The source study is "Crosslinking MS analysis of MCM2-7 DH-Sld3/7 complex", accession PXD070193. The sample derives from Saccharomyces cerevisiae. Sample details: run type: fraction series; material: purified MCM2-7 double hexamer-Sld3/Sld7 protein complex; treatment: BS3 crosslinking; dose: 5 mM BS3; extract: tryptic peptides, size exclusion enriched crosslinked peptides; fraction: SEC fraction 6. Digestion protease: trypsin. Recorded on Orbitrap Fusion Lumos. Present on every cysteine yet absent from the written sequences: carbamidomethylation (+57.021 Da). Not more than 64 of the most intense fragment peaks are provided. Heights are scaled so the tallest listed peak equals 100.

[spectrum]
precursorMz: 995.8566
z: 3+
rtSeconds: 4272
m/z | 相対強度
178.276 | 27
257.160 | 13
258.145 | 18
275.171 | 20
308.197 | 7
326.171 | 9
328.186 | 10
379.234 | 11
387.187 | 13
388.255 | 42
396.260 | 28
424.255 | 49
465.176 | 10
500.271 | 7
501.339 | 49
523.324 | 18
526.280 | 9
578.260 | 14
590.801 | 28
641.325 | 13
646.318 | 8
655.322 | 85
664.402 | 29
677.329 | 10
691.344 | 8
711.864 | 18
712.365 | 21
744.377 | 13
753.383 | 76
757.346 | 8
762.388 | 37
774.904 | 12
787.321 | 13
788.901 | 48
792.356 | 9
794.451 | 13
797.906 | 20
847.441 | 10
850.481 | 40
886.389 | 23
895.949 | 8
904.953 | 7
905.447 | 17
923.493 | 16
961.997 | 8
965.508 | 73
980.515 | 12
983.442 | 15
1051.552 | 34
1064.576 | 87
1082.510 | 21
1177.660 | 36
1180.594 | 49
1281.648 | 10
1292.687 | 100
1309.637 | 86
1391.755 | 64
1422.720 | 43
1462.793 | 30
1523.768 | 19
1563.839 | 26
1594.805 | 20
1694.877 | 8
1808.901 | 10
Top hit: KIAE(-h2o)VDREGAEELTAVDIVDWYLLQK
Assignment confidence: moderate, 80%
Peak labels: {"257.16": "y2-H2O", "258.15": "y2-NH3", "275.17": "y2", "328.19": "internal-VDI", "387.19": "internal-TAVD", "388.26": "y3", "396.26": "a4", "424.26": "b4", "465.18": "internal-DWY", "501.34": "y4", "523.32": "b5", "526.28": "b10++", "578.26": "internal-DWYL", "590.80": "b11++", "646.32": "b12-H2O++", "655.32": "b12++", "664.40": "y5", "711.86": "b13++", "712.37": "b13++ isotope", "753.38": "b14-H2O++", "762.39": "b14++", "788.90": "b15-H2O++", "794.45": "b7", "797.91": "b15++", "847.44": "b16++", "850.48": "y6", "895.95": "b17-H2O++", "904.95": "b17++", "923.49": "b8", "965.51": "y7", "980.52": "b9", "1051.55": "b10", "1064.58": "y8", "1177.66": "y9", "1180.59": "b11", "1281.65": "y22++", "1292.69": "y10", "1309.64": "b12", "1391.76": "y11", "1422.72": "b13", "1462.79": "y12", "1523.77": "b14", "1563.84": "y13", "1594.81": "b15", "1808.90": "b17"}